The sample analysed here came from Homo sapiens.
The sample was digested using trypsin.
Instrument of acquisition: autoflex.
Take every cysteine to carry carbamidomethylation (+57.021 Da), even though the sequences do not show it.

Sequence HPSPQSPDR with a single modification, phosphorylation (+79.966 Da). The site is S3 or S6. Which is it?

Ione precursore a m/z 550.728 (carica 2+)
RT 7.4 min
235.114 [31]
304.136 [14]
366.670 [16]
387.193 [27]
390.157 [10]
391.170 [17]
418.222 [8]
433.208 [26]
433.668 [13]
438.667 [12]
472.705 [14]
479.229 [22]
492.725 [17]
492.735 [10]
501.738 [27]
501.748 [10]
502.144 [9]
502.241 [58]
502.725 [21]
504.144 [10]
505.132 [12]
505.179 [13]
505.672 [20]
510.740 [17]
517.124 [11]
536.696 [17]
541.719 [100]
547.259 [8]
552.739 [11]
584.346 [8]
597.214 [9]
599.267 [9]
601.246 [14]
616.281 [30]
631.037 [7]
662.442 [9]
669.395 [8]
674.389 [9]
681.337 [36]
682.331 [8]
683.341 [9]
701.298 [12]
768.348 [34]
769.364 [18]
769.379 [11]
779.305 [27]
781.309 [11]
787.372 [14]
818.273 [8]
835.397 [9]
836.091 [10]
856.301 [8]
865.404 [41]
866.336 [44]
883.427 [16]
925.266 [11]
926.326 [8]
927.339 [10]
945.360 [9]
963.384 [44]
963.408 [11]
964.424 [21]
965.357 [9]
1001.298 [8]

The assignment to S6 agrees with y6^2 at 390.157, b5 at 547.259 and y6 at 779.305, while the assignment to S3 does not. The residue carrying it is S6: HPSPQS[+79.9663]PDR.

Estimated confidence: 99%
Peak annotations:
- 235.114: b2
- 304.136: b3-H2O
- 387.193: y3
- 390.157: y6^2
- 433.208: y8-H3PO4^2
- 433.668: y7^2
- 501.738: parent-H3PO4^2
- 541.719: parent-H2O^2
- 547.259: b5
- 616.281: b6-H3PO4
- 681.337: y6-H3PO4
- 768.348: y7-H3PO4
- 779.305: y6
- 865.404: y8-H3PO4
- 866.336: y7
- 926.326: b8
- 945.360: y8-H2O
- 963.384: y8